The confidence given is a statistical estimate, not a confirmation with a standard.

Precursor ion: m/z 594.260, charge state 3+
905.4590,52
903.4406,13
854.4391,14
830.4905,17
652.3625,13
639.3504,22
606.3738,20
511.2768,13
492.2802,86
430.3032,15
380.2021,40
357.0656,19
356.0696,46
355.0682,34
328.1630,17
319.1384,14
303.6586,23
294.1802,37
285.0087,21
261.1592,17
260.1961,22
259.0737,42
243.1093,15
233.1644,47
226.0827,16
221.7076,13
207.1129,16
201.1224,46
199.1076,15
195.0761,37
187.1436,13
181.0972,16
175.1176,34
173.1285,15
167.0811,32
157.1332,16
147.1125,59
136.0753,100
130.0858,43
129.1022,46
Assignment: QM[+15.9949]FGNADM[+15.9949]NTFPTFK
Match confidence: fairly high, 90%
Mods: oxidation on M2 and oxidation on M8 | Formula: C78H113N19O25S2 | Monoisotopic mass: 1779.7596 Da | Share of listed intensity explained: 32% | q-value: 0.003 | Protein's organism: Homo sapiens | Measured neutral mass: 1779.758 Da | Stretches of unproven order: Q1-M8, N9-T10, P12-T13
Peaks accounted for:
ion	m/z
y1-H2O	129.1022
y1-NH3	130.0858
y1	147.1125
internal-GNA	243.1093
b2-NH3	259.0737
y2	294.1802
internal-FGN	319.1384
y4	492.2802
y5	639.3504
y7	854.4391

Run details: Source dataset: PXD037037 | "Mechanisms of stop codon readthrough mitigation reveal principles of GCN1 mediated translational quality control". Species in the dataset: Caenorhabditis elegans and Homo sapiens. The proteins had been digested by trypsin. MS/MS on Q Exactive HF, fragmentation by HCD.